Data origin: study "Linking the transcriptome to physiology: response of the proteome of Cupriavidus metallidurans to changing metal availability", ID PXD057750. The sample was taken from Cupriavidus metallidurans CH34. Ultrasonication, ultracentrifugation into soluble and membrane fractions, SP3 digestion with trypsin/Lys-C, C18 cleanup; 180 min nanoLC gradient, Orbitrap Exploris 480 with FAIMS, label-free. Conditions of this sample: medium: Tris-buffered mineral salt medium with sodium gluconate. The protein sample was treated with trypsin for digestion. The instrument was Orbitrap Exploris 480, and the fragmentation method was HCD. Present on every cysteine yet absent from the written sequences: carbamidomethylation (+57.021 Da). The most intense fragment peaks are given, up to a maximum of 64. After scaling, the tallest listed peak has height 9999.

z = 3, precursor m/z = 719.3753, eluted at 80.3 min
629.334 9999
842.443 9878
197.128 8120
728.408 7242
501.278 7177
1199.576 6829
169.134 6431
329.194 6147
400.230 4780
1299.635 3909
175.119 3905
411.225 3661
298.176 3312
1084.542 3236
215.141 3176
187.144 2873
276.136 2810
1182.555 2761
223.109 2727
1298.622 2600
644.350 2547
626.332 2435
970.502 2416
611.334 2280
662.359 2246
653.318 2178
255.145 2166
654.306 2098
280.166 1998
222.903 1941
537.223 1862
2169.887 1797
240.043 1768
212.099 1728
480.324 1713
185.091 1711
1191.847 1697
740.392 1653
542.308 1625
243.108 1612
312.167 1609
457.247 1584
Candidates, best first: {"LTTAFGAPVVDNQNVQTAGPR": "very strong, 99%"}
Modifications: none | Formula: C93H150N28O31 | Share of listed intensity explained: 74% | From protein: catalase (katA, Q1LBL8) | Position in protein: 4-24 | Protein's organism: Cupriavidus metallidurans | Residues whose order the peaks leave open: L1-T2, T3-A7, P8-V9, G19-P20
Peak labels: y1 175.119 | a2 187.144 | b2-H2O 197.128 | b2 215.141 | internal NQ 243.108 | y2-NH3 255.145 | internal AFG 276.136 | b3-H2O 298.176 | y3-NH3 312.167 | y3 329.194 | y4 400.230 | internal PVVD 411.225 | y5 501.278 | y6-H2O 611.334 | y6 629.334 | b7-H2O 644.350 | b7 662.359 | y7 728.408 | y8 842.443 | y9 970.502 | y10 1084.542 | y11-NH3 1182.555 | y11 1199.576 | y12 1298.622 | y12 isotope 1299.635